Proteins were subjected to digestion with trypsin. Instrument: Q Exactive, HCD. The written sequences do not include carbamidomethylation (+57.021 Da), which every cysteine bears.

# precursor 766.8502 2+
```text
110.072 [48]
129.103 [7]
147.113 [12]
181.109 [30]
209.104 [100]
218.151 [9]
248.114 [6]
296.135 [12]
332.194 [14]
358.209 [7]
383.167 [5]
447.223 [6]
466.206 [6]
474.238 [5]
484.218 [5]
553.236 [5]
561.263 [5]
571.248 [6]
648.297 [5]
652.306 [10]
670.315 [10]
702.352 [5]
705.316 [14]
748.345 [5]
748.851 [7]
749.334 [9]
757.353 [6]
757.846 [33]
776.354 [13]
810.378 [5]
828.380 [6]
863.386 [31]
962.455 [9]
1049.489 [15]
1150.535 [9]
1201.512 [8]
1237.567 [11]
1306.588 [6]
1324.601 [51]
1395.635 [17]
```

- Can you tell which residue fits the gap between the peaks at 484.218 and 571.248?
  The spacing comes out at 87.030. That corresponds to serine (S), residue mass 87.032.

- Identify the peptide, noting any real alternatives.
  HASSTSVSAGSNDNAK
Est. probability: 99%

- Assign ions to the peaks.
  110.072 = Imm-H | 129.103 = y1-H2O | 147.113 = y1 | 181.109 = a2 | 209.104 = b2 | 218.151 = y2 | 296.135 = b3 | 332.194 = y3 | 383.167 = b4 | 447.223 = y4 | 466.206 = b5-H2O | 484.218 = b5 | 553.236 = b6-H2O | 561.263 = y5 | 571.248 = b6 | 648.297 = y6 | 652.306 = b7-H2O | 670.315 = b7 | 705.316 = y7 | 757.353 = b8 | 757.846 = precursor-H2O++ | 776.354 = y8 | 810.378 = b9-H2O | 828.380 = b9 | 863.386 = y9 | 962.455 = y10 | 1049.489 = y11 | 1150.535 = y12 | 1201.512 = b13 | 1237.567 = y13 | 1306.588 = y14-H2O | 1324.601 = y14 | 1395.635 = y15

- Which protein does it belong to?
  Glutaredoxin-3 (GLRX3, A0A8V0X242, Gallus gallus), residues 108 to 123.